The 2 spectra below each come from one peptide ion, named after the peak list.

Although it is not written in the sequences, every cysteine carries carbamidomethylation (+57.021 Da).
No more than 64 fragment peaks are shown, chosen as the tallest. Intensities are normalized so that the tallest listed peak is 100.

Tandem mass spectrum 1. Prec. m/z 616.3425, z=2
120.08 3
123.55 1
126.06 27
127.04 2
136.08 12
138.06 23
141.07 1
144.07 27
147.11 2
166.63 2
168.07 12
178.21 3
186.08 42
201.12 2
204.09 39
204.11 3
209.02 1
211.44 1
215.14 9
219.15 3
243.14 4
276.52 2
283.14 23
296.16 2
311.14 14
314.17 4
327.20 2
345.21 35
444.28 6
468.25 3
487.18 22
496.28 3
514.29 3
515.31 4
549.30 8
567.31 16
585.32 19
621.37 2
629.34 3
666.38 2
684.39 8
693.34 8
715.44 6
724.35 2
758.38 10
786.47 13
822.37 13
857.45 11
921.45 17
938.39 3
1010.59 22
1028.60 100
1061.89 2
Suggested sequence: ELAVTAVPTK with O-linked sugar of composition HexNAc1 (+203.079 Da) (unlocalised) (0.90)
Precursor neutral mass: 1230.670 Da
Assigned peaks: ox HexNAc fragment at 138.06 | ox HexNAc fragment at 144.07 | y1 at 147.11 | ox HexNAc-2H2O at 168.07 | ox HexNAc-H2O at 186.08 | int(VT) at 201.12 | ox HexNAc at 204.09 | a2 at 215.14 | b2 at 243.14 | b3-H2O at 296.16 | b3 at 314.17 | y3-H2O at 327.20 | y3 at 345.21 | y4 at 444.28 | b5-H2O at 496.28 | b5 at 514.29 | y5 at 515.31 | b6-H2O at 567.31 | b6 at 585.32 | b7-H2O at 666.38 | b7 at 684.39 | y7 at 715.44 | y8 at 786.47 | Y0 at 1028.60

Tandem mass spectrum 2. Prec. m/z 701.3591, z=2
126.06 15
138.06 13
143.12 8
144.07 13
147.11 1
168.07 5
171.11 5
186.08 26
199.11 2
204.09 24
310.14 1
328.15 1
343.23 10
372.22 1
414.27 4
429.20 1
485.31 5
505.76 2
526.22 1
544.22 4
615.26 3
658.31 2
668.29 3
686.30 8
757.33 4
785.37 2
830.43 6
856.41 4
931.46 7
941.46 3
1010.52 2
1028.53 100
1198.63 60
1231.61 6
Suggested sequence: AVPTETDAAPVK with O-linked sugar of composition HexNAc1 (+203.079 Da); the site is not settled (0.90)
Precursor neutral mass: 1400.704 Da
Assigned peaks: ox HexNAc fragment at 138.06 | a2 at 143.12 | ox HexNAc fragment at 144.07 | y1 at 147.11 | ox HexNAc-2H2O at 168.07 | b2 at 171.11 | ox HexNAc-H2O at 186.08 | int(PT) at 199.11 | ox HexNAc at 204.09 | int(PTE-H2O) at 310.14 | int(PTE) at 328.15 | y3 at 343.23 | y4 at 414.27 | int(PTET) at 429.20 | y5 at 485.31 | y10-H2O 2+ at 505.76 | int(PTETD) at 544.22 | int(PTETDA) at 615.26 | b8 at 785.37 | y8 at 830.43 | b9 at 856.41 | y10-H2O at 1010.52 | y10 at 1028.53 | Y0 at 1198.63

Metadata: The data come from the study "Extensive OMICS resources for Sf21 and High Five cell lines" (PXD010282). The study's record names Spodoptera frugiperda and Trichoplusia ni. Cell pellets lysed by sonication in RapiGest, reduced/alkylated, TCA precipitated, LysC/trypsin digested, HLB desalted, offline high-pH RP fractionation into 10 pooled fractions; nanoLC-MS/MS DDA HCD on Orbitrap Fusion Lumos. Cleavage enzyme: trypsin. Charge deconvolution was applied to those fragments whose charge was readable.